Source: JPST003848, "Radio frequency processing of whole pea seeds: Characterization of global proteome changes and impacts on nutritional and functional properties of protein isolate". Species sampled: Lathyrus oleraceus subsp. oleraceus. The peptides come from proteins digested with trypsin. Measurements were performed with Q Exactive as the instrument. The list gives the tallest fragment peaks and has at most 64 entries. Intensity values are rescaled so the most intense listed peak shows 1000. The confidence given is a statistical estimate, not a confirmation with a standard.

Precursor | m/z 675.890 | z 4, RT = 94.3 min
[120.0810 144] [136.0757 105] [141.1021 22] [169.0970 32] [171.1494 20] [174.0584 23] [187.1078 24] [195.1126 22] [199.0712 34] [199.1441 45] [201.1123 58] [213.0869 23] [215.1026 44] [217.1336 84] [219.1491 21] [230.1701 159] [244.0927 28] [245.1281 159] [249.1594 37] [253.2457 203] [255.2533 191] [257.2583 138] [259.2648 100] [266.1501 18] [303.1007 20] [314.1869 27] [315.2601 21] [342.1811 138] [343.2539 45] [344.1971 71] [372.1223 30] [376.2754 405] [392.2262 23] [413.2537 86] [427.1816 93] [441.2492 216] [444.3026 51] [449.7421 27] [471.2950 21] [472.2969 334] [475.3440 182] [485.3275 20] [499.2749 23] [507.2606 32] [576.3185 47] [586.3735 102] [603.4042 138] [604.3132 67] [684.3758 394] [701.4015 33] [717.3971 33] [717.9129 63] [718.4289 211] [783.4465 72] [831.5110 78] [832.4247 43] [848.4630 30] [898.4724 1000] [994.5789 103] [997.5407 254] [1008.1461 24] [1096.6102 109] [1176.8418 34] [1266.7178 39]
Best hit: [TMT6plex]-LEPDVDVVVAPPFVYIDQVK[TMT6plex]
Match probability: 0.99
Modified residues: a TMT 6/10/11-plex tag on the N-terminus and a TMT 6/10/11-plex tag on K20; Formula: C122[13C]8H204N24[15N]2O35; Calculated monoisotopic mass: 2699.5192 Da; Intensity explained: 81%; Cleavages seen: 14 of 19; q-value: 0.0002; Protein match: Triosephosphate isomerase, chloroplastic (KIW84_031555, A0A9D5B0R7); Residues: 89-108; Protein's organism: Pisum sativum; Residues the ladder does not order: P3-D4, V9-A10, P11-V14
Explained peaks: immonium F 120.0810 | immonium Y 136.0757 | int AP-CO 141.1021 | int AP 169.0970 | int VV-CO 171.1494 | int DV-CO 187.1078 | int PP 195.1126 | int VV 199.1441 | int PD 213.0869 | int DV 215.1026 | int PF-CO 217.1336 | whole tag 230.1701 | int DQ 244.0927 | int PF 245.1281 | int APP 266.1501 | a1 315.2601 | int PPF 342.1811 | b1 343.2539 | int PFV 344.1971 | y1 376.2754 | int PDVD 427.1816 | int PPFV 441.2492 | a2 444.3026 | b2 472.2969 | y2 475.3440 | int PFVY 507.2606 | y3-NH3 586.3735 | y3 603.4042 | int PPFVY 604.3132 | b4 684.3758 | y4-NH3 701.4015 | int PPFVYI 717.3971 | y10^2 717.9129 | y4 718.4289 | b5 783.4465 | y5 831.5110 | b6 898.4724 | y6 994.5789 | b7 997.5407 | b8 1096.6102 | b10 1266.7178